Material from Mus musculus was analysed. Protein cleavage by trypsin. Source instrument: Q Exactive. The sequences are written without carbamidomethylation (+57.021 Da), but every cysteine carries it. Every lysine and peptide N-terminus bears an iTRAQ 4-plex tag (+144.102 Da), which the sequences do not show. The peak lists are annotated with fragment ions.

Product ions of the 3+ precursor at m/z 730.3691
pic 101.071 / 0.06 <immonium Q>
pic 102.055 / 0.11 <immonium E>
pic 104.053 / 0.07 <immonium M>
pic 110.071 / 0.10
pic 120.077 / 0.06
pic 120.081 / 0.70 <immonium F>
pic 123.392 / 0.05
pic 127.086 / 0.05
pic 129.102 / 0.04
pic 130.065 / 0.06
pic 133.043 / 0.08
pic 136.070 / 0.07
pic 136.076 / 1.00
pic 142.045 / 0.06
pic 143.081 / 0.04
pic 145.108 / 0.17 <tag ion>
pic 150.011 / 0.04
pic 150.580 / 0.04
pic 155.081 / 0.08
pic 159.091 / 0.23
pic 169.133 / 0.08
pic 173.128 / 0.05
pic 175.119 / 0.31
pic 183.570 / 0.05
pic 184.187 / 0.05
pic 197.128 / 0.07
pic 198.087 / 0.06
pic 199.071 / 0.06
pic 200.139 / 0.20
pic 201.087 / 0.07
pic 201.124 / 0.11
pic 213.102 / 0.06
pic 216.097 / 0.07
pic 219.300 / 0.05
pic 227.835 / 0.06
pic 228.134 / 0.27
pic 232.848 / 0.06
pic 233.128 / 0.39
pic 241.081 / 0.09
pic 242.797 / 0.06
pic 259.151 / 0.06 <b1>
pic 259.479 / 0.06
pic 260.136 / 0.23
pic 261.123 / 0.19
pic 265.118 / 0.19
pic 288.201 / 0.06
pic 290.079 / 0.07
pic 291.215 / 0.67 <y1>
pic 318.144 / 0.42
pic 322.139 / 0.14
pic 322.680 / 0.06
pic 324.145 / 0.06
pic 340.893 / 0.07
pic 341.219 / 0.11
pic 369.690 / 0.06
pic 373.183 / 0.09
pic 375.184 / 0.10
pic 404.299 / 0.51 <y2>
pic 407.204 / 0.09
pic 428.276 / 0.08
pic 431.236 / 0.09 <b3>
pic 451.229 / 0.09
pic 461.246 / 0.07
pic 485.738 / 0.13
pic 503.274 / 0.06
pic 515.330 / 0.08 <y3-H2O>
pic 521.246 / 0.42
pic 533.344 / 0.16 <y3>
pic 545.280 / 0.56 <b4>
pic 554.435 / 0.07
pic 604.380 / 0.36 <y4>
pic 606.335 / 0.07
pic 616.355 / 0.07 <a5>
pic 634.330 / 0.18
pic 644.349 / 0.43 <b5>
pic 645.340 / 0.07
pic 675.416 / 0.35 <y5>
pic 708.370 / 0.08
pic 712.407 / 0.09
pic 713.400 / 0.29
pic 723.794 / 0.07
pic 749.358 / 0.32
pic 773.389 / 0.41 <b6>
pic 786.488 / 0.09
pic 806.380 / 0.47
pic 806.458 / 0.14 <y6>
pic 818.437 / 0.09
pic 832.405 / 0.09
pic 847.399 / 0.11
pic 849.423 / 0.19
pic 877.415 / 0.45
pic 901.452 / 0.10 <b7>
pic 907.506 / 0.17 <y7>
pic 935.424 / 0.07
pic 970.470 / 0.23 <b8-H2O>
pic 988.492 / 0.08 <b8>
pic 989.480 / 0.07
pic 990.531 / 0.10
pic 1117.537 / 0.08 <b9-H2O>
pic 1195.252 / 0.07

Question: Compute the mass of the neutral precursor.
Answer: M = (m/z − 1.00728) × 3 = 2188.085 Da.

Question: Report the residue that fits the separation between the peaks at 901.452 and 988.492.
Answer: The step is 87.040; serine (S) has residue mass 87.032 and matches it.

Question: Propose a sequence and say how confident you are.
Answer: NATNVEQSFM[Oxidation]TMAAEIK
Estimated confidence: 90%
Next best: none

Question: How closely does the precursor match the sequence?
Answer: The calculated m/z comes out at 730.3655, for an error of +4.9 ppm.

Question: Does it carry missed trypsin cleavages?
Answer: None present.

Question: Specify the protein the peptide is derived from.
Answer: Ras-related protein Rab-1A (Rab1a, P62821), residues 157 to 173.

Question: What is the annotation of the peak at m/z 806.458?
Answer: The peak at m/z 806.458 is the ion y6, which here means the last 6 residues (MAAEIK), charge 1+.